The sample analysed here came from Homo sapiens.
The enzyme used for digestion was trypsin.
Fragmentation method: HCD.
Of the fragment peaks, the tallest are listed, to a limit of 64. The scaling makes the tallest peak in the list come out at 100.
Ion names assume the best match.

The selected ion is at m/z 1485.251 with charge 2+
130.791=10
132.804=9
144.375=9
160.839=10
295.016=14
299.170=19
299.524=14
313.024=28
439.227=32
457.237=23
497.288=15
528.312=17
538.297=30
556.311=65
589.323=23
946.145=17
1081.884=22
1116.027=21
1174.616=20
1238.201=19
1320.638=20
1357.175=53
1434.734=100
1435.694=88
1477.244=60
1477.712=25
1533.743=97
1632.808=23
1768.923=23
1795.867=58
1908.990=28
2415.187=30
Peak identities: y5 = 589.323, y12 = 1320.638, y15 +VGG = 1533.743, y16 +V = 1632.808, y17 +Y = 1795.867, y18 +L = 1908.990, y28 2+ = 1434.734, b6 = 457.237, b7 +V = 556.311, b12 = 1174.616, b6-H2O = 439.227, b7-H2O = 538.297, b18-H2O = 1768.923, a7 = 528.312, int(VGAA) = 299.170
Rank 1: TGVGAAVIDNYLYVVGGHSGSSYLNTVQK
Estimated confidence: high
Alternative assignments: none
Mods: none
Elemental formula: C132H205N35O43
Theoretical neutral mass: 2968.4931 Da
Cleavages seen: 9 of 28
Protein: Kelch-like protein 28 (KLHL28, Q9NXS3)
Residues: 517-545
Residues whose order the peaks leave open: G2-A6, I8-Y11, V15-G17, H18-L24, N25-K29